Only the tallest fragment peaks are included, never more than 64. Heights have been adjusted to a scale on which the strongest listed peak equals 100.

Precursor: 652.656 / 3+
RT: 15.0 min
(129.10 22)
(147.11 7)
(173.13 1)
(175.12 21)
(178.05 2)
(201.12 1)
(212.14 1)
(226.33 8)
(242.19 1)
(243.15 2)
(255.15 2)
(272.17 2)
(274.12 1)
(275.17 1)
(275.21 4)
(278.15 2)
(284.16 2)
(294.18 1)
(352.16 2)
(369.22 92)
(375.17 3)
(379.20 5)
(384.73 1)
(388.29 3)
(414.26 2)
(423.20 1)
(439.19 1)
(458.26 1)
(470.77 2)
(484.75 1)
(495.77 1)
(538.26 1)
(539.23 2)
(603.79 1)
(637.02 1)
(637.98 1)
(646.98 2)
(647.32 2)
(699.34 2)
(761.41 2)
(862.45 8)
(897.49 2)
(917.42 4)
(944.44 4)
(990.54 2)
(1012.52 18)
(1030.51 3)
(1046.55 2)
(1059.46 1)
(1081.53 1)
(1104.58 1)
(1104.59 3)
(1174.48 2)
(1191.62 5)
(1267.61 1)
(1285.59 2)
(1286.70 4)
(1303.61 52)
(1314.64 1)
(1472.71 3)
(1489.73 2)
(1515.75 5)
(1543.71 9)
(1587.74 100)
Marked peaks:
175.12: y1+
272.17: y2+
369.22: y3+
699.34: y7+
944.44: y10+
1059.46: y11+
414.26: b3+
384.73: b6++
897.49: b7+
1012.52: b8+
1314.64: b12+
1472.71: b14+
1587.74: b15+
255.15: y2-NH3+
1081.53: b9-H2O+
646.98: parent-NH3+++
647.32: parent-NH3+++ isotope
Likeliest peptide: TRRPKEEDSSAGTGDPPR [0.99]
Mods: none; Elemental formula: C78H130N28O31; Bonds covered: 10 of 17; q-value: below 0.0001; Stretches of unproven order: T1-R3, P4-E6, S9-A11, T13-G14
Apparently also in the isolation window: LSNKTEEDIKK/2 at m/z 652.86, with y1+ 147.11, b2+ 201.12, y2+ 275.21, y3+ 388.29, y6+ 761.41, y7+ 862.45, b8+ 917.42, y8+ 990.54, b9+ 1030.51, y9+ 1104.59, y10+ 1191.62

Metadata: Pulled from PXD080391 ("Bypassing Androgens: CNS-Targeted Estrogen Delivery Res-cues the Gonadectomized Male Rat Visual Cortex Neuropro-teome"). The sample is from Rattus norvegicus. Experimental condition: strain: Brown Norway; material: visual cortex. Proteins were proteolysed with trypsin. Mass spectrometer used: Orbitrap Exploris 480.